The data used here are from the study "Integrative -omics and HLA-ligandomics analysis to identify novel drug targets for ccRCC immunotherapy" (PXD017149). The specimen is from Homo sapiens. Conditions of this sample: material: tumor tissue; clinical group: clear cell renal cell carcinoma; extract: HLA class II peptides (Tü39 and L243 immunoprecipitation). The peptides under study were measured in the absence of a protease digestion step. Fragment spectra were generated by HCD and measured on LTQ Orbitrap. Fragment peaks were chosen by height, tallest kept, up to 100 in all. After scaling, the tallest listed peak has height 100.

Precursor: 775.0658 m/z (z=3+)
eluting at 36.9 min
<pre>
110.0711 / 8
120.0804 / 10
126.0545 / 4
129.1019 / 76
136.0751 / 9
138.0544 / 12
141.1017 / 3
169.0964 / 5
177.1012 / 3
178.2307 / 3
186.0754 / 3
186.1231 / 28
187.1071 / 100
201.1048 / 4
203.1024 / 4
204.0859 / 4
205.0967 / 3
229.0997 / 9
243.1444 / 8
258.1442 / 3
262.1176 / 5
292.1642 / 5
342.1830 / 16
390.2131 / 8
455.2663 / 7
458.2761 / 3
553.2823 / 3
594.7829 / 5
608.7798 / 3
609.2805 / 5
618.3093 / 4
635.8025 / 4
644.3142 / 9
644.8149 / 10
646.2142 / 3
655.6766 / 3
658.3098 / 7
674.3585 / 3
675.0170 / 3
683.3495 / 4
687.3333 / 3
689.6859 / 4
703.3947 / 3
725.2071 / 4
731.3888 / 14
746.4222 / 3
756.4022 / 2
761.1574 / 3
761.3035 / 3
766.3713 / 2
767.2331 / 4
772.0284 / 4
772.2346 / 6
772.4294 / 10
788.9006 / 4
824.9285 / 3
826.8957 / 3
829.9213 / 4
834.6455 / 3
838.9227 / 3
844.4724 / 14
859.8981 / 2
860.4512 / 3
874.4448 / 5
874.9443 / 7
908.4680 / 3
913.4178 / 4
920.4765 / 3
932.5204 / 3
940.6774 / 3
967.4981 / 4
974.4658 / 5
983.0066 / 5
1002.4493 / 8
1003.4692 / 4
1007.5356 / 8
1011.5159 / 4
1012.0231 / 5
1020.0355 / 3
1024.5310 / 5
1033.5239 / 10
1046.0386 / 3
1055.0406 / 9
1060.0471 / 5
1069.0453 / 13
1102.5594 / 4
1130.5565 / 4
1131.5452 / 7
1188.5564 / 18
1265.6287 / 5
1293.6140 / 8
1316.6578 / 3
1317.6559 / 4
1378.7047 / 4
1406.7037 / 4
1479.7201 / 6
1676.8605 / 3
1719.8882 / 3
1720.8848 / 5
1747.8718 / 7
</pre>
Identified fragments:
- 120.0804: imm. F
- 136.0751: imm. Y
- 169.0964: y2-H2O+
- 177.1012: a2+
- 187.1071: y2+
- 205.0967: b2+
- 243.1444: internal GGK
- 258.1442: y3+
- 262.1176: b3+
- 342.1830: internal PMI
- 390.2131: b4+
- 455.2663: internal PMII
- 594.7829: y13++
- 618.3093: b6+
- 703.3947: a7+
- 731.3888: b7+
- 746.4222: internal PMIIYK
- 844.4724: b8+
- 967.4981: y19++
- 983.0066: b19++
- 1007.5356: b9+
- 1033.5239: b20++
- 1060.0471: y21++
- 1069.0453: b21++
- 1131.5452: y12+
- 1188.5564: y13+
- 1316.6578: y14+
- 1317.6559: y14+ isotope
- 1479.7201: y15+
Call: FGGKPMIIYKGGTSREGGQTAPA
Certainty: 99%
Modifications: none
Elemental formula: C102H163N29O31S
Calculated monoisotopic mass: 2322.1791 Da
Precursor mass error: -1.5 ppm
Matched intensity: 43%
Bond coverage: 12 of 22
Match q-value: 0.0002
From protein: Gelsolin (GSN, P06396)
Protein positions: 539-561
Species: Homo sapiens
Residues whose order the peaks leave open: F1-G2, P5-M6, G12-Q19, P22-A23